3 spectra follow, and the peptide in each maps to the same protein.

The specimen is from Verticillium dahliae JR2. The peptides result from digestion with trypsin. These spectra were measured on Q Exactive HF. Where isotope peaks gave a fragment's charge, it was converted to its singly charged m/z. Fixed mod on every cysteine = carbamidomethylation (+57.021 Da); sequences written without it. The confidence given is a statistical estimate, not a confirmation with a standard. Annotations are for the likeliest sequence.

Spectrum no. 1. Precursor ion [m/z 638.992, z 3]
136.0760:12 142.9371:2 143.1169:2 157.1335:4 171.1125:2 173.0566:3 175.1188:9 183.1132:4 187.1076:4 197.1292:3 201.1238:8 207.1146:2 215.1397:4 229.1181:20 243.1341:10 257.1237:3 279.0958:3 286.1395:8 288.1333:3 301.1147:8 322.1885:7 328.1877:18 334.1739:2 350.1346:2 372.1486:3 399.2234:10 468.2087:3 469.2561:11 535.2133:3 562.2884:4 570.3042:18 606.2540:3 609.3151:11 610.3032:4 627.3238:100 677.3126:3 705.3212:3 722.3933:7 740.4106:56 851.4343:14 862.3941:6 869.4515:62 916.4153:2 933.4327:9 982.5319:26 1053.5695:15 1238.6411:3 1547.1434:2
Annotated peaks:
136.0760  Y immonium
143.1169  int VA-CO
171.1125  int VA
173.0566  int DG
175.1188  y1
201.1238  a2
215.1397  int LE-CO
229.1181  b2
243.1341  int LE
257.1237  int GQA
279.0958  int YD
286.1395  int DVA
301.1147  int DGQ
322.1885  y2
328.1877  b3
334.1739  int VAY
350.1346  int AYD
372.1486  int DGQA
399.2234  b4
469.2561  y3
562.2884  b5
570.3042  y4
609.3151  y5-H2O
610.3032  y5-NH3
627.3238  y5
677.3126  b6
722.3933  y6-H2O
740.4106  y6
851.4343  y7-H2O
862.3941  b8
869.4515  y7
916.4153  b9-NH3
933.4327  b9
982.5319  y8
1053.5695  y9
1238.6411  y11
Possible peptides: {"LDVAYDGQALELGTFFR": 0.99}

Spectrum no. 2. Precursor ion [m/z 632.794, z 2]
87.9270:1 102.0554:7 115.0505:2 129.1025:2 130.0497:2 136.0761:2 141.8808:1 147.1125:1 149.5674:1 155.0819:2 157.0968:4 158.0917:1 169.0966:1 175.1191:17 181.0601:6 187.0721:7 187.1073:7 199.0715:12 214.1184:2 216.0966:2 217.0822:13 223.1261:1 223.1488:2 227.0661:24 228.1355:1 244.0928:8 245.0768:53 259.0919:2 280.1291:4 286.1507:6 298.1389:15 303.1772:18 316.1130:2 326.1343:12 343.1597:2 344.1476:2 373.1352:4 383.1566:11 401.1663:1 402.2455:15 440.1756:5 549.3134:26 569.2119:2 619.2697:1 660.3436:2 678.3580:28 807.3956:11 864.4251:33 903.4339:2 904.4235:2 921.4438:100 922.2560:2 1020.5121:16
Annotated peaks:
102.0554  a1
115.0505  int GG
129.1025  int VG-CO
157.0968  int VG
158.0917  y1-NH3
175.1191  y1
187.0721  int GE
214.1184  int VGG
217.0822  a2
227.0661  b2-H2O
228.1355  int VQ
244.0928  int GGE
245.0768  b2
259.0919  int EE
286.1507  y2-NH3
303.1772  y2
316.1130  int GEE
326.1343  b3-H2O
343.1597  int VGGE
344.1476  b3
373.1352  int GGEE
383.1566  b4-H2O
401.1663  b4
402.2455  y3
440.1756  b5-H2O
549.3134  y4
660.3436  y5-H2O
678.3580  y5
807.3956  y6
864.4251  y7
903.4339  y8-H2O
904.4235  y8-NH3
921.4438  y8
1020.5121  y9
Possible peptides: {"EDVGGEEFVQR": 0.99}

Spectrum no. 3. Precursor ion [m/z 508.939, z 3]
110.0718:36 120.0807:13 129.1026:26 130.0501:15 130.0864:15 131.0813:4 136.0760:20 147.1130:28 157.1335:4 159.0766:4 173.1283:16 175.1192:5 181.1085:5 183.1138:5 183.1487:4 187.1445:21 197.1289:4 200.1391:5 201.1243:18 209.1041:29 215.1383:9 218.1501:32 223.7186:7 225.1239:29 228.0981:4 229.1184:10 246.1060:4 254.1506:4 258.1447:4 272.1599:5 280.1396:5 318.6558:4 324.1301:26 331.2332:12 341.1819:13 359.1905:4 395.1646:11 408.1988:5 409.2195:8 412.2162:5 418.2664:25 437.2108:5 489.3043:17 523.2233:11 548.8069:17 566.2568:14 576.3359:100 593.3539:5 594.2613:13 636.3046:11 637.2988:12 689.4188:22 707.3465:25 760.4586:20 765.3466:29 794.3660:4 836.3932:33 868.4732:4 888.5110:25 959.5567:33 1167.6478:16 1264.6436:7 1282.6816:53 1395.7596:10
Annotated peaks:
110.0718  H immonium
129.1026  y1-H2O
130.0501  b1
130.0864  y1-NH3
131.0813  int SA-CO
147.1130  y1
159.0766  int SA
181.1085  int AH-CO
200.1391  y2-H2O
201.1243  y2-NH3
209.1041  int AH
215.1383  a2
218.1501  y2
225.1239  b2-H2O
229.1184  int LD
254.1506  int ALS-H2O
272.1599  int ALS
280.1396  int AHA
324.1301  int DAH
331.2332  y3
359.1905  int LSAS
395.1646  int DAHA
408.1988  int AHAQ
418.2664  y4
489.3043  y5
548.8069  y11^2
566.2568  b5
576.3359  y6
637.2988  b6
689.4188  y7
760.4586  y8
765.3466  b7
836.3932  b8
888.5110  y9
959.5567  y10
1167.6478  y12
1282.6816  y13
1395.7596  y14
Possible peptides: {"[Acetyl]-SLDAHAQALSASLAK": 0.99}

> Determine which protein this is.
Phosphatidylethanolamine-binding protein (BJF96_g6221, A0A2J8FCZ7).

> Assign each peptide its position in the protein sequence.
SLDAHAQALSASLAK (2-16), LDVAYDGQALELGTFFR (38-54), EDVGGEEFVQR (157-167).

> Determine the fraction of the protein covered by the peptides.
43/199 residues (22%).